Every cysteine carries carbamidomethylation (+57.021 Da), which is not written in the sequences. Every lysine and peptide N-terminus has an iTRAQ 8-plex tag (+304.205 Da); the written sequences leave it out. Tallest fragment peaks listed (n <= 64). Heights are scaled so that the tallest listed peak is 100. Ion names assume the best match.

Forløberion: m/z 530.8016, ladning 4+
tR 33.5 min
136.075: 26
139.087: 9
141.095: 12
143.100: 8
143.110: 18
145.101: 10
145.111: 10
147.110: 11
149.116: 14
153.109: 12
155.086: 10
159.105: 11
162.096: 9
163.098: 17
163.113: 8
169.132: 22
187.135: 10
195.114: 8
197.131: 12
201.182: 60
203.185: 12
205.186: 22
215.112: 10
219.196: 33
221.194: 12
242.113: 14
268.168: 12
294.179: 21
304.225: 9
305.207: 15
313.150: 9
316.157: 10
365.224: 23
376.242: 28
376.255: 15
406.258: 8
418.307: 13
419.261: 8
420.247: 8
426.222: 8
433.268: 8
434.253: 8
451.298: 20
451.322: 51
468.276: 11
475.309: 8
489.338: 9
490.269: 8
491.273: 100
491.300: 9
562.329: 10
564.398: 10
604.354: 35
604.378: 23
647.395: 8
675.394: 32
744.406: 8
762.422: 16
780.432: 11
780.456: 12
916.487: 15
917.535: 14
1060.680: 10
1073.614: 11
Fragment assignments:
451.32,y1
780.43,y4
1073.61,y7
376.26,b1
491.27,b2
604.35,b3
675.39,b4
762.42,b5
744.41,b5-H2O
916.49,b7-H2O
647.40,a4
294.18,internal PPV
Proposed peptide: ADLASATIPPVAEEK [firm]
PTMs: only the fixed ones; Chemical formula: C80[13C]14H158N22[15N]2O30; Calculated monoisotopic mass: 2119.1986 Da; Error: -10.0 ppm; Intensity explained: 31%; Bond coverage: 8 of 14; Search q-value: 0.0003

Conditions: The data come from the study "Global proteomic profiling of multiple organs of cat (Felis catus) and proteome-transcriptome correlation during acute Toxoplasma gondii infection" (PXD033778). Sample from Felis catus. The sample: time: 7 days post-infection. The protein sample was treated with trypsin for digestion. The data come from TripleTOF 5600.